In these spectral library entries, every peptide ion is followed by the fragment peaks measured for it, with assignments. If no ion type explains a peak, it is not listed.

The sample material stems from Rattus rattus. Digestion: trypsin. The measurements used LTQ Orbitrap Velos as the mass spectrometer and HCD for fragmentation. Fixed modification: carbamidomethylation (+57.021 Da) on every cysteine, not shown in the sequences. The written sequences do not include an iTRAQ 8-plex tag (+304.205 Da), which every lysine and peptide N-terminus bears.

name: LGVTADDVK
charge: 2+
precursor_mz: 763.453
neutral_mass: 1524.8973
mz: [129.102,157.097,173.092,240.134,258.145,288.120,302.098,305.209,390.299,403.146,418.293,451.315,475.315,546.389,550.383,574.383,657.420,665.410,675.431,718.474,728.458,746.470,780.438,851.476,861.495,952.523,958.510,976.522,1047.593,1051.590,1075.592,1108.612]
intensity: [4,4,4,3,2,3,4,29,20,8,100,63,76,27,55,43,11,23,17,2,5,8,11,9,24,15,6,53,3,4,12,19]
label: ["int GV-CO","int GV","int TA","int GVT-H2O","int GVT","int TAD","int ADD","whole tag","a1+","int TADD","b1+","y1+","b2+","a3+","y2+","b3+","b4-H2O+","y3+","b4+","a5+","b5-H2O+","b5+","y4+","y5+","b6+","y6+","b7-H2O+","b7+","a8+","y7+","b8+","y8+"]
Reliability: confident

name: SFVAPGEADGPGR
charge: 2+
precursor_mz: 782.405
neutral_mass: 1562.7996
mz: [102.055,112.087,157.108,158.092,175.119,212.103,215.114,226.119,232.142,258.109,284.124,305.211,312.167,327.133,329.193,351.178,355.161,364.246,368.205,369.188,386.215,392.241,470.189,484.215,511.315,521.300,539.310,572.275,610.379,638.381]
intensity: [2,10,3,18,36,11,12,3,2,4,22,3,24,2,9,15,18,5,5,29,100,26,8,2,15,8,13,2,3,5]
label: ["imm E","imm R-NH3","y1-H2O+","y1-NH3+","y1+","int GPG","y2-NH3+","int APG","y2+","int GEA","int PGE","whole tag","y3-NH3+","int DGPG","y3+","y7++","int APGE","a1+","y4-H2O+","y4-NH3+","y4+","b1+","int PGEAD","y5-NH3+","a2+","b2-H2O+","b2+","y6+","a3+","b3+"]
Reliability: confident

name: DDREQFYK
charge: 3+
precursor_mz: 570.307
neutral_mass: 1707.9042
mz: [101.071,102.055,112.087,136.076,305.208,346.186,401.178,402.194,410.707,420.236,451.315,474.736,535.264,548.272,614.376,645.339,674.337,761.448,803.378,820.406,931.440,948.462]
intensity: [16,21,17,93,20,15,8,8,11,100,47,29,48,11,20,8,22,7,19,10,12,9]
label: ["imm Q","imm E","imm R-NH3","imm Y","whole tag","b3++","int DRE","b4-NH3++","b4++","b1+","y1+","b5++","b2+","b6++","y2+","y7++","b3-NH3+","y3+","b4-NH3+","b4+","b5-NH3+","b5+"]
Reliability: confident

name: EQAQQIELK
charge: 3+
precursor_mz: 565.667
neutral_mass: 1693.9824
mz: [101.071,102.055,200.104,215.137,225.125,243.134,257.126,305.211,328.164,406.258,434.254,451.318,534.319,544.304,562.313,605.357,615.339,616.323,633.351,675.433,693.444,733.416,761.409,806.531,861.473,872.439,889.468,1002.557,1131.597]
intensity: [35,8,16,9,4,6,5,14,3,7,93,66,11,5,100,12,2,3,53,9,16,6,35,6,4,4,23,2,2]
label: ["imm Q","imm E","int QA","int IE-CO","int IE-H2O","int IE","int QQ","whole tag","int QAQ","a1+","b1+","y1+","a2+","b2-H2O+","b2+","a3+","b3-H2O+","b3-NH3+","b3+","y3-H2O+","y3+","a4+","b4+","y4+","a5+","b5-NH3+","b5+","b6+","b7+"]
Reliability: confident

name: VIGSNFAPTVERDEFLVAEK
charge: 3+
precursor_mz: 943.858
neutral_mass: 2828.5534
mz: [258.146,259.104,305.210,349.151,372.187,376.284,377.282,392.142,404.278,406.175,427.216,451.315,489.368,517.362,574.389,580.362,633.422,651.397,661.417,750.465,775.461,894.523,910.478,918.989,922.529,983.997,993.568]
intensity: [2,2,24,3,2,26,3,2,100,2,2,17,4,16,5,4,2,7,2,4,12,3,3,2,6,2,7]
label: ["int IGS","int GSN","whole tag","int SNF","int IGSN","a1+","a1+ isotope","int DEF","b1+","int GSNF","int PTVE","y1+","a2+","b2+","b3+","y2+","a4+","y3+","b4+","y4+","b5+","a6+","b14++","y13++","b6+","b15++","b7+"]
Reliability: confident

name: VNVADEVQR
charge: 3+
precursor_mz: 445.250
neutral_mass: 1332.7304
mz: [101.071,102.055,112.087,157.109,158.092,159.077,171.110,175.119,186.124,187.071,214.119,217.082,228.135,245.077,285.166,286.152,303.177,305.209,316.114,344.148,376.283,385.219,402.246,404.278,415.181,439.251,490.327,513.279,514.258,518.321,531.289,589.392,617.389,629.285,646.316,688.423,699.346,717.352,816.422,932.500]
intensity: [5,6,4,2,5,4,2,36,12,12,4,9,7,20,1,22,13,21,12,2,8,5,27,61,2,1,12,6,2,100,34,7,13,4,50,2,2,30,3,4]
label: ["imm Q","imm E","imm R-NH3","y1-H2O+","y1-NH3+","int AD-CO","int VA","y1+","int NV-CO","int AD","int NV","int DE-CO","int VQ","int DE","y2-H2O+","y2-NH3+","y2+","whole tag","int ADE","int DEV","a1+","y3-NH3+","y3+","b1+","int VADE","prec-H2O+++","a2+","y4-H2O+","y4-NH3+","b2+","y4+","a3+","b3+","y5-NH3+","y5+","b4+","y6-H2O+","y6+","y7+","b6+"]
Reliability: confident